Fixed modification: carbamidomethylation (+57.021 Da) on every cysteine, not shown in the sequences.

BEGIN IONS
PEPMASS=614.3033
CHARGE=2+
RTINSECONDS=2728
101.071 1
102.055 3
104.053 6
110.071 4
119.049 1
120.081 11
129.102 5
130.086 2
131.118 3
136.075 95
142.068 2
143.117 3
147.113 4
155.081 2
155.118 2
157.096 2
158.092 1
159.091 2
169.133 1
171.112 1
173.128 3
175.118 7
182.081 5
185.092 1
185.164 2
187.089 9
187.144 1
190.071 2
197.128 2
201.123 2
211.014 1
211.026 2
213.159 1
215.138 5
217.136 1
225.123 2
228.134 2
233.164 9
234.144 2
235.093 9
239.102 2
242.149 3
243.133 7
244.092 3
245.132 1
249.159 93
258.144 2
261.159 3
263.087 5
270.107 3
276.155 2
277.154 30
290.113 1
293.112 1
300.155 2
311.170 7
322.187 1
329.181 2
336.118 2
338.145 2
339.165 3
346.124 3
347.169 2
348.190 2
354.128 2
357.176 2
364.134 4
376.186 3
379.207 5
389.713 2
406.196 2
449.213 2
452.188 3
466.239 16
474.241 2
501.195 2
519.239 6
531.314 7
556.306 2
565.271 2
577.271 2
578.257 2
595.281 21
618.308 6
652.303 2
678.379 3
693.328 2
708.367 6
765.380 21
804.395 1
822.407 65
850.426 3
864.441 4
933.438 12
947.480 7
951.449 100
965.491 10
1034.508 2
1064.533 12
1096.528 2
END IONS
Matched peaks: 175.12 y1, 322.19 y2, 379.21 y3, 466.24 y4, 595.28 y5, 708.37 y6, 765.38 y7, 822.41 y8, 951.45 y9, 1064.53 y10, 277.15 b2, 406.20 b3, 158.09 y1-NH3, 449.21 y4-NH3, 577.27 y5-H2O, 578.26 y5-NH3, 804.40 y8-H2O, 933.44 y9-H2O, 249.16 a2, 143.12 int. GI-CO, 171.11 int. GI, 215.14 int. LE-CO, 225.12 int. LE-H2O, 228.13 int. GGI, 243.13 int. LE, 244.09 int. EGG, 300.16 int. LEG, 357.18 int. LEGG, 102.06 E immonium, 120.08 F immonium, 136.08 Y immonium
Best match: YLEGGIESGFR
Reliability: secure, 99%
Alternatives: -
PTMs: none | Calculated mass: 1226.5932 Da | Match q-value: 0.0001 | From protein: Gelsolin, cytoplasmic-like (LOC116290617, A0A6P8HEW3) | Position in protein: 114-124 | Residues whose order the peaks leave open: none
Further peaks fit a co-eluting peptide: IQAEHNISPGDFPSLSK (3+, m/z 613.98): 147.11 y1, 234.14 y2, 242.15 b2, 531.31 y5, 678.38 y6, 693.33 b6, 850.43 y8, 947.48 y9, 1034.51 y10

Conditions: Taxonomy: Actinia fragacea. Sample conditions: material: nematocysts; extract: SDT buffer protein extract, trypsin digest. Proteolysis was carried out with trypsin. Spectra were acquired on Q Exactive HF.